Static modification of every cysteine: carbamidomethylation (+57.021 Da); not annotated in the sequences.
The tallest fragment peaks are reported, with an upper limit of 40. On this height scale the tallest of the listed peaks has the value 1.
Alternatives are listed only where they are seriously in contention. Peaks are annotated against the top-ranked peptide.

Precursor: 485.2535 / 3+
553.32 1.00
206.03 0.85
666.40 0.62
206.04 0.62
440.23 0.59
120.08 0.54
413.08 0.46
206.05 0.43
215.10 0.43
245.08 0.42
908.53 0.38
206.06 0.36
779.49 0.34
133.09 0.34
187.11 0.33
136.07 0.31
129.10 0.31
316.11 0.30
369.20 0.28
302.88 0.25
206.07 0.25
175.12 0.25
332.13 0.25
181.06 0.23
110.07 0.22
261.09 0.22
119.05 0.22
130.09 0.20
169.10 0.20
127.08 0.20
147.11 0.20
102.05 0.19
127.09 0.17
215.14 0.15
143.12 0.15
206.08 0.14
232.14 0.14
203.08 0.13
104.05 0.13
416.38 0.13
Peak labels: 102.05 [Imm-E] | 104.05 [Imm-M] | 110.07 [Imm-H] | 175.12 [y1] | 187.11 [a2] | 215.10 [b2] | 232.14 [y2] | 316.11 [internal DEA] | 332.13 [internal EAM] | 369.20 [y3] | 440.23 [y4] | 553.32 [y5] | 666.40 [y6] | 779.49 [y7] | 908.53 [y8]
ID: VDEAMELIIAHGR
Confidence in the match: 99%
Could also be: -
PTMs: none | Formula: C62H104N18O20S | Precursor mass error: -0.6 ppm | Matched intensity: 42% | Cleavages seen: 9 of 12 | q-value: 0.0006

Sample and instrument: Sample origin: Mus musculus. Sample details: genotype: wild type; treatment: anti-DBT antibody pull-down. The digest was prepared with trypsin. The fragmentation method was HCD, and the measurements were made on Q Exactive.